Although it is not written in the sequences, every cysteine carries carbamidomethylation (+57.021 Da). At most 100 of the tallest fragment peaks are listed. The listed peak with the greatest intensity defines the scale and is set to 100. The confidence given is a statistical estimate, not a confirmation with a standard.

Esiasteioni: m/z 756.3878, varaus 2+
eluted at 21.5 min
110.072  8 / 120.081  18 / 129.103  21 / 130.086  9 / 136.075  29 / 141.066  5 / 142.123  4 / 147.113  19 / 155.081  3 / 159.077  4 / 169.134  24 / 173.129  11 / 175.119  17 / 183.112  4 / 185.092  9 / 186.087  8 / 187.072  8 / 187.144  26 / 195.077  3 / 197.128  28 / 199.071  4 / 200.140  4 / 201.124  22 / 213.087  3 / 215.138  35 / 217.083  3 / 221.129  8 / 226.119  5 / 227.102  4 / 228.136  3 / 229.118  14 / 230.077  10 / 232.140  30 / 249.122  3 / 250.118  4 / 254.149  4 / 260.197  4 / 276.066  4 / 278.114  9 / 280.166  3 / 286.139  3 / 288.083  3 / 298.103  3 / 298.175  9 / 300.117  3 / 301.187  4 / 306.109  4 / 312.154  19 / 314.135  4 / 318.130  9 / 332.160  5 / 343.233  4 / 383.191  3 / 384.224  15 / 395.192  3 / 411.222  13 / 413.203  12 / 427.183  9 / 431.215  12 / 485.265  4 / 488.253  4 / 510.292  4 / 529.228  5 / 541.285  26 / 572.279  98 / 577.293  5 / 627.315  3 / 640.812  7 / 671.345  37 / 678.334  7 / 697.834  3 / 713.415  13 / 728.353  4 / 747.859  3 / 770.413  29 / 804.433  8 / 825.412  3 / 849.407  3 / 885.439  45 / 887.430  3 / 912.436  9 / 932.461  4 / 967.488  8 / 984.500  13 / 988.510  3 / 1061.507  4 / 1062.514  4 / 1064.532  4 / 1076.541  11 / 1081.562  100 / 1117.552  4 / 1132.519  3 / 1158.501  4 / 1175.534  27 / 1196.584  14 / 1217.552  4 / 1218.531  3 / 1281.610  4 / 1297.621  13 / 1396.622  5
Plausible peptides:
1. LTTDPVDVVPQDGR (very high, 99%)
Monoisotopic mass: 1510.7627 Da | Mass error: -1.1 ppm | Share of listed intensity explained: 58% | Backbone bonds with an ion: 10 of 13 | From protein: MYND-type zinc finger-containing chromatin reader ZMYND8 (ZMYND8, Q9ULU4) | Protein positions: 73-86 | Species: Homo sapiens | Neutral mass: 1510.761 Da | Order taken from the database: L1-T2, P10-D12
Peak assignments: 1081.562 -> y10 | 572.279 -> y5 | 885.439 -> y8 | 671.345 -> y6 | 215.138 -> b2 | 232.140 -> y2 | 770.413 -> y7 | 197.128 -> b2-H2O | 541.285 -> y10++ | 187.144 -> a2 | 312.154 -> int DPV | 175.119 -> y1 | 1196.584 -> y11 | 1297.621 -> y12 | 411.222 -> int PVDV | 984.500 -> y9 | 431.215 -> b4 | 413.203 -> b4-H2O | 318.130 -> int TTD | 298.175 -> b3-H2O | 427.183 -> int DPVD | 185.092 -> int DP-CO | 967.488 -> y9-NH3 | 640.812 -> y12-NH3++ | 226.119 -> int PQ | 510.292 -> int PVDVV | 314.135 -> int TDP | 199.071 -> int TD-H2O | 1064.532 -> y10-NH3 | 217.083 -> int TD | 213.087 -> int DP | 300.117 -> int TTD-H2O

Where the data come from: The biological source of the sample is Homo sapiens. Sample conditions: run type: fraction series; strain: MHCC97H; material: cells; health: hepatocellular carcinoma; method: Q Exactive, data-dependent LC-MS/MS; fraction: fraction 22. These are HCD spectra.